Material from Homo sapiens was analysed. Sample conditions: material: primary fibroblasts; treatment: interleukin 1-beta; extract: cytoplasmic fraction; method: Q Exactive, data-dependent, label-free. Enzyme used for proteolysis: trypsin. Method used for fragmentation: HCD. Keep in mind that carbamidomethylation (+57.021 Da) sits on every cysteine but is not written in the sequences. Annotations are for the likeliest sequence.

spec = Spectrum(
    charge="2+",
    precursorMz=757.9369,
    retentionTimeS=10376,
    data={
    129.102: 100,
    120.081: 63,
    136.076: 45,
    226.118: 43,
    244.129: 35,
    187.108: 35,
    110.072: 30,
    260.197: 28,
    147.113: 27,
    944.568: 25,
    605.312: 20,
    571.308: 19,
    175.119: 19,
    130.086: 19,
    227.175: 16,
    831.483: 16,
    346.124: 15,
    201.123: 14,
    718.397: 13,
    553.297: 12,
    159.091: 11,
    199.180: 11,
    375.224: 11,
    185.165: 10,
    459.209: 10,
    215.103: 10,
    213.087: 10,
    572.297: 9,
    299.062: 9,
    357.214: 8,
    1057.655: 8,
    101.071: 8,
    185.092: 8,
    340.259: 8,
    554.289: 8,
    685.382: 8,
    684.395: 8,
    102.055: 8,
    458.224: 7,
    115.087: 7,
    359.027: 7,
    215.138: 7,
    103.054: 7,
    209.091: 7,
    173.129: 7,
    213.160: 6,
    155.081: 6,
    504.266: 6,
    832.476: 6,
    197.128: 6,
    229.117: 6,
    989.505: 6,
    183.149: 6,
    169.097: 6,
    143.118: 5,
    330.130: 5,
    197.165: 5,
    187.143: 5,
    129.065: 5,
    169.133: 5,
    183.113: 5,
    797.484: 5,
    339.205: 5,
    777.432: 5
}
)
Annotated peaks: y1 +K 147.113, y2 +L 260.197, y3 +D 375.224, y4 +E 504.266, y5 +T 605.312, y6 +I 718.397, y7 +L 831.483, y8 +L 944.568, y9 +I 1057.655, b2 +DV 215.103, b3 +D 330.130, b4 +K 458.224, b5 +I 571.308, b6 +L 684.395, b7 +L 797.484, y1-H2O 129.102, y1-NH3 130.086, y3-H2O 357.214, b5-H2O 553.297, b5-NH3 554.289, a2 187.108, int(ILL) 340.259, int(TED) 346.124, int(ITED) 459.209, imm(E) 102.055
Ranked matches:
1. DVDKILLITEDLK 99%
Modified residues: none | Explained intensity: 48% | Bond coverage: 11 of 12 | Protein's organism: Homo sapiens | Order taken from the database: D1-V2